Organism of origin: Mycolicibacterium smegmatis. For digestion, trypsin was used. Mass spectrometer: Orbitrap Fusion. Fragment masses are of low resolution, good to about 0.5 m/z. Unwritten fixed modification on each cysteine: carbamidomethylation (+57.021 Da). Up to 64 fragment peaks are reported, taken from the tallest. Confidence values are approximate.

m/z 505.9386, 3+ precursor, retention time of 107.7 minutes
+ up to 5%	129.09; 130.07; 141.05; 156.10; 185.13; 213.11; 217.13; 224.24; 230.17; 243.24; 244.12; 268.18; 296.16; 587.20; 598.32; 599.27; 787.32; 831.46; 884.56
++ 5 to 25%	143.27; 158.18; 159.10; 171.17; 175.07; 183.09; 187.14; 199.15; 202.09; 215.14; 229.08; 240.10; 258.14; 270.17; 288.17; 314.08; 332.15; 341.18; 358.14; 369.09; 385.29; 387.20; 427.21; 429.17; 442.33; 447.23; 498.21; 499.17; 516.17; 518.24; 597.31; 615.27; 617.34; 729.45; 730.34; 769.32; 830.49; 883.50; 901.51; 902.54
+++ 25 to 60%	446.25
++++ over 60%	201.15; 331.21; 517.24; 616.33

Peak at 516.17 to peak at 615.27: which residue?
They sit 99.10 apart, and that matches valine (V) (residue mass 99.07).

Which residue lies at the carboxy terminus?
R (arginine).

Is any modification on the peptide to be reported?
Nope.

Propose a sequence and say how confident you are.
DLESAVATLVADGVR, secure

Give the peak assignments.
175.07 [y1 +R], 331.21 [y3 +GV], 446.25 [y4 +D], 517.24 [y5 +A], 616.33 [y6 +V], 729.45 [y7 +L], 830.49 [y8 +T], 901.51 [y9 +A], 229.08 [b2 +DL], 358.14 [b3 +E], 516.17 [b5 +SA], 615.27 [b6 +V], 787.32 [b8 +AT], 429.17 [y4-17], 599.27 [y6-17], 883.50 [y9-18], 427.21 [b4-18], 498.21 [b5-18], 597.31 [b6-18], 769.32 [b8-18], 201.15 [a2], 447.23 [y4 isotope], 499.17 [b5-18 isotope], 518.24 [y5 isotope], 617.34 [y6 isotope], 730.34 [y7 isotope], 831.46 [y8 isotope], 884.56 [y9-18 isotope], 902.54 [y9 isotope]

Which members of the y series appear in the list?
y1, y3, y4, y5, y6, y7, y8 and y9.

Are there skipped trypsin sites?
No missed sites.